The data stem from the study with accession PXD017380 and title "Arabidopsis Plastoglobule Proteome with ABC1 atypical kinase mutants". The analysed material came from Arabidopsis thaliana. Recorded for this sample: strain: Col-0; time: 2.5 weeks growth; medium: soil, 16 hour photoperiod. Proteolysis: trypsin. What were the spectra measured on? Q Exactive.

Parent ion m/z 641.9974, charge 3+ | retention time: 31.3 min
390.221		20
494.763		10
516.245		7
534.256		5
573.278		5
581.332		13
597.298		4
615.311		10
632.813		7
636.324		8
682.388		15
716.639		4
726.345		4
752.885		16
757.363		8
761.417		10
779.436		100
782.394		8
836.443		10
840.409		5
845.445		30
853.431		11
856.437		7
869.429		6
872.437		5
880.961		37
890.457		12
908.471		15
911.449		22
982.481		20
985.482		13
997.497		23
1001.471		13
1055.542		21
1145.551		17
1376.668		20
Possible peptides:
  YAGKKFC(pam)FEPTSFTVK (75%)
  other (25%)
Precursor neutral mass: 1922.970 Da
What each peak is: 779.436 = y7 | 880.961 = y15++ | 845.445 = y14++ | 1055.542 = y9 | 390.221 = y7++ | 1376.668 = y11 | 1145.551 = b9 | 752.885 = y12++ | 908.471 = y8 | 682.388 = y6 | 581.332 = y5 | 890.457 = y8-H2O | 615.311 = y10++ | 761.417 = y7-H2O | 836.443 = y14-H2O++ | 636.324 = p-NH3+++ | 869.429 = b7 | 872.437 = y15-NH3++ | 573.278 = b9++ | 534.256 = internal PTSFT